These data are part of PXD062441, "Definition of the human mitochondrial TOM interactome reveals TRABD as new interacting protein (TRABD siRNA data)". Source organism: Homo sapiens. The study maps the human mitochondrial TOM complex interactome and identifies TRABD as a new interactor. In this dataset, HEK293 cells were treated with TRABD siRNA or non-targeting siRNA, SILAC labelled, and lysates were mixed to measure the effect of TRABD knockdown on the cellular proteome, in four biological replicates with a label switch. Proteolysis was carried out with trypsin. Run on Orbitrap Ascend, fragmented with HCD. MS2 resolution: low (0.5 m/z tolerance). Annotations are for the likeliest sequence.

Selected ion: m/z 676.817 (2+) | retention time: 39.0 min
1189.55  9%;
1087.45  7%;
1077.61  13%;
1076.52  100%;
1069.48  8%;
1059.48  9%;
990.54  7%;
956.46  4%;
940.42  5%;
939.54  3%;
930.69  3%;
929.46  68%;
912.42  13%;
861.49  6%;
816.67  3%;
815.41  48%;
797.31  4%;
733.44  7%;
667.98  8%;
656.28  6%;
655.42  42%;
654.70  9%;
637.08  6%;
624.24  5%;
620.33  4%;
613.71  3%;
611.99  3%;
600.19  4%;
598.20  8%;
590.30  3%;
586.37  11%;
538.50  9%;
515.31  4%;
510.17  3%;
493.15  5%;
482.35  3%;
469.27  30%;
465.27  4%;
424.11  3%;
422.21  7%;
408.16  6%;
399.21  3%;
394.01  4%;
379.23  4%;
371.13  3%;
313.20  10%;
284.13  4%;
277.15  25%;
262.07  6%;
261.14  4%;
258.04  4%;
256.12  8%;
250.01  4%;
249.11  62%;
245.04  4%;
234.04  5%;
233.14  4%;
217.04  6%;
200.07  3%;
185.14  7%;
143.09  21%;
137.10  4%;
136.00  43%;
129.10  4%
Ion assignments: 185.14: y1 +R(+10), 313.20: y2 +Q, 469.27: y4 +GV, 655.42: y6 +GE, 815.41: y7 +C(cam), 408.16: y7++, 929.46: y8 +N, 465.27: y8++, 1076.52: y9 +F, 1189.55: y10 +L, 277.15: b2 +YL, 424.11: b3 +F, 797.31: y7-H2O, 912.42: y8-NH3, 1059.48: y9-NH3, 586.37: y10-H2O++, 249.11: a2, 667.98: precursor-H2O++, 656.28: y6 M+1, 1077.61: y9 M+1
Peptide matches:
  YLFNC(cam)GEGVQR(+10) - 99%
Elemental formula: C52[13C]6H87N13[15N]4O18S | Calculated mass: 1351.6218 Da | Bonds covered: 8 of 10 | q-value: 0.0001 | Protein: Zinc phosphodiesterase ELAC protein 2 (ELAC2, Q9BQ52) | Residues: 83-93 | Organism: Homo sapiens | Observed mass: 1351.619 Da | Order not fixed by the main ion series: G6-E7, G8-V9